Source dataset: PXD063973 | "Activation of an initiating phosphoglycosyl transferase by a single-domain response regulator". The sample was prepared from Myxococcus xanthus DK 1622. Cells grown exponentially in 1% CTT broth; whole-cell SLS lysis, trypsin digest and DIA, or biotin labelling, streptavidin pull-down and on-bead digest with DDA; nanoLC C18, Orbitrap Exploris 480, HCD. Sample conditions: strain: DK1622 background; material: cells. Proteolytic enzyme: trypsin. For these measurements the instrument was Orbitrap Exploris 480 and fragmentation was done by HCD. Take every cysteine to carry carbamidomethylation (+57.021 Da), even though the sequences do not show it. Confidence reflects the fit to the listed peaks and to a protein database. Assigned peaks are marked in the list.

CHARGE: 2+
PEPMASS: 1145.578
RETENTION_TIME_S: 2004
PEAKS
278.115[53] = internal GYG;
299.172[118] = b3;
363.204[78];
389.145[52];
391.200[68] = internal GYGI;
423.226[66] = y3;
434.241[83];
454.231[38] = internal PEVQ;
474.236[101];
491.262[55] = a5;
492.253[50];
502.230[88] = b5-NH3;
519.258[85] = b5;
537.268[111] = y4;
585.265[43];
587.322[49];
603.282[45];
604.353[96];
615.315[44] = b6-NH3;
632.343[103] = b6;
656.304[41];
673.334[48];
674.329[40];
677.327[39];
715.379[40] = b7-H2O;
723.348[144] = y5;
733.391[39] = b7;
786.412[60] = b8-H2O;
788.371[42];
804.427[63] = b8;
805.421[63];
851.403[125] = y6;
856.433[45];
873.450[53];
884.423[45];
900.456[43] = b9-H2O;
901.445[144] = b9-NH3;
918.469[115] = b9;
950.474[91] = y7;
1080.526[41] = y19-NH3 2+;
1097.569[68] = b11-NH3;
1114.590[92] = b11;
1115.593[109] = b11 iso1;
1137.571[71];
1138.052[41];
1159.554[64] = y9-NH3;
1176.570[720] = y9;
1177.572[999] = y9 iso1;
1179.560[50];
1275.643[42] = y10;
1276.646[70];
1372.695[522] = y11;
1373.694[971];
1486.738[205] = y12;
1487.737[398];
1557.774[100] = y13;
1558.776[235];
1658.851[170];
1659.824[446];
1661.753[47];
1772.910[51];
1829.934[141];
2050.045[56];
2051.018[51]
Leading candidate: LQGYGITANPVPEVQWNFEK
Confidence: 99%
PTMs: none | Monoisotopic mass: 2289.1430 Da | Intensity explained: 55% | Backbone bonds with an ion: 13 of 19 | Taxon: Myxococcus xanthus | Precursor neutral mass: 2289.141 Da | Order not fixed by the main ion series: L1-G3, Y4-G5, P12-E13, F18-K20